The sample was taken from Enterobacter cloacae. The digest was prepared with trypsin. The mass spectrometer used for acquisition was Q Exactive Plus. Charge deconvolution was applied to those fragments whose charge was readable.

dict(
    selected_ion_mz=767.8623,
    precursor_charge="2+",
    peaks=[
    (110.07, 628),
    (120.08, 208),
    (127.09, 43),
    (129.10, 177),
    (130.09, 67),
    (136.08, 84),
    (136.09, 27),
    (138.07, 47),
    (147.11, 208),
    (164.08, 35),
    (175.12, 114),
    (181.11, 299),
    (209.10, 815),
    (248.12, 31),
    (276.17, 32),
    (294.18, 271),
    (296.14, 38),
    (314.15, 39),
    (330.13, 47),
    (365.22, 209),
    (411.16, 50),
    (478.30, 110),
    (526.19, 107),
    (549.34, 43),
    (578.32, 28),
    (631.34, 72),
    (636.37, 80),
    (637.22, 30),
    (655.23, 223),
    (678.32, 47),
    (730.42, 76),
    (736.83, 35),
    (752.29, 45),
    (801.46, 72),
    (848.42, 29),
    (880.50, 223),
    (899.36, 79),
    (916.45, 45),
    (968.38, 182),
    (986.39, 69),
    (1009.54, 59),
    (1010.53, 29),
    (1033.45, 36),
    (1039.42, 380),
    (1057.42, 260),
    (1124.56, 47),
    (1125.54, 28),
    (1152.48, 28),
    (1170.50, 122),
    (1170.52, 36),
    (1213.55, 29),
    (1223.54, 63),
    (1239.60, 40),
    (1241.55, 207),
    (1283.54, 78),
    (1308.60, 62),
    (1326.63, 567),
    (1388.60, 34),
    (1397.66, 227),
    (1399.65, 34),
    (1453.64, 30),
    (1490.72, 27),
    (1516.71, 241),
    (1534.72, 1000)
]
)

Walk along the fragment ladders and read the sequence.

The precursor, m/z 767.8623 with charge state 2+, has neutral mass 1533.710 Da.

y-ion series, C-terminus onward, starting at 19.018 (water plus a proton):
y1 147.11: +128.09 = K
y2 294.18: +147.07 = F
y3 365.22: +71.04 = A
y4 478.30: +113.08 = L/I
y5 549.34: +71.04 = A
y6 636.37: +87.03 = S
y8 880.50: +244.13 = a gap consistent with F + P, or L/I + M
y9 1009.54: +129.04 = E
y10 1124.56: +115.02 = D
y11 1239.60: +115.04 = D
y12 1326.63: +87.03 = S
y13 1397.66: +71.03 = A
From the final y ion to the whole peptide (MH+): 137.06 = H

b series, read from the N-terminus, beginning at a proton (1.007):
b2 209.10: +208.09 = a gap consistent with A + H
b3 296.14: +87.04 = S
b4 411.16: +115.02 = D
b5 526.19: +115.03 = D
b6 655.23: +129.04 = E
b7 752.29: +97.06 = P
b8 899.36: +147.07 = F
b9 986.39: +87.03 = S
b10 1057.42: +71.03 = A
b11 1170.50: +113.08 = L/I
b12 1241.55: +71.05 = A
Last b ion to whole peptide (MH+, less water): 275.16 = a gap consistent with F + K

Match = HASDDEPFSALAFK, mass (calc.) = 1533.710 Da. Note that the steps do not separate L from I.

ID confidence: 0.99
Fragment ions: Imm-H 110.07, Imm-F 120.08, y1-H2O 129.10, y1-NH3 130.09, y1 147.11, a2 181.11, b2 209.10, y2-H2O 276.17, y2 294.18, b3 296.14, y3 365.22, b4 411.16, y4 478.30, b5 526.19, y5 549.34, y6 636.37, b6-H2O 637.22, b6 655.23, b7 752.29, y8 880.50, b8 899.36, b9-H2O 968.38, b9 986.39, y9 1009.54, b10-H2O 1039.42, b10 1057.42, y10 1124.56, b11 1170.50, a12 1213.55, b12-H2O 1223.54, y11 1239.60, b12 1241.55, y12 1326.63, y13 1397.66, prec 1534.72